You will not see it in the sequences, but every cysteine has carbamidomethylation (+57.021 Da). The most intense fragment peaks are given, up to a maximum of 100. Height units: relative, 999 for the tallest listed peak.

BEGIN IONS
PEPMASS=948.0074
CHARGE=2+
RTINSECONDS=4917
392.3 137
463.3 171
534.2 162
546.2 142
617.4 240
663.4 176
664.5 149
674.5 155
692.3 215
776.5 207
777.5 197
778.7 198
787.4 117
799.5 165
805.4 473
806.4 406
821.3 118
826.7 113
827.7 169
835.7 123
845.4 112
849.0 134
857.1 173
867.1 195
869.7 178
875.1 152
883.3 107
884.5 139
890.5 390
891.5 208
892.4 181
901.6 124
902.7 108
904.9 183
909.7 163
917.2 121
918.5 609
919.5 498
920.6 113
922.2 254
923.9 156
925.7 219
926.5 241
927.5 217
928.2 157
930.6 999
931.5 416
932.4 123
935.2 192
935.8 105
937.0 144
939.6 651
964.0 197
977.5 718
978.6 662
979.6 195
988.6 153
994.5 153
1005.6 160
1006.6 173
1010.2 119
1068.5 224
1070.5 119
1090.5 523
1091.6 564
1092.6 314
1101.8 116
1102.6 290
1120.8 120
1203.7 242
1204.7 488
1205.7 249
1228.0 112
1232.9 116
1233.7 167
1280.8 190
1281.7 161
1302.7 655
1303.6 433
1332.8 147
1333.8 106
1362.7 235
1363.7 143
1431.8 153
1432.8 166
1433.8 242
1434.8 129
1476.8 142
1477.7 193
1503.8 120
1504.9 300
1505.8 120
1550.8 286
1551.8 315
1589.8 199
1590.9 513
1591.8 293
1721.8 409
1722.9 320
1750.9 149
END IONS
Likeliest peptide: (+27.99)-HLIATQLLSNLEDIMR
Match confidence: 65%
Could also be: n/a
Neutral mass: 1894.000 Da
Assigned peaks:
ion	m/z
b3	392.3
b4	463.3
y4	534.2
y5	663.4
b6	692.3
y6	776.5
b7-H2O	787.4
b7	805.4
y7	890.5
y7 isotope	891.5
b8	918.5
y8	977.5
b9-NH3	988.6
b9	1005.6
y9	1090.5
b10-NH3	1102.6
y10	1203.7
y12	1432.8
b13	1476.8
y13	1503.8
b14	1589.8

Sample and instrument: Source organism: Homo sapiens. Siglec-7-Fc/anti-FLAG-HRP proximity biotin-tyramide labeling of JVM-3 cells; streptavidin pull-down, short SDS-PAGE, in-gel trypsin digestion; LC-MS/MS on Orbitrap Elite. The proteins had been digested by trypsin. Mass spectrometer: LTQ Orbitrap Elite. Fragmentation method: CID. Fragments were measured at unit resolution, so match them within 0.5 m/z.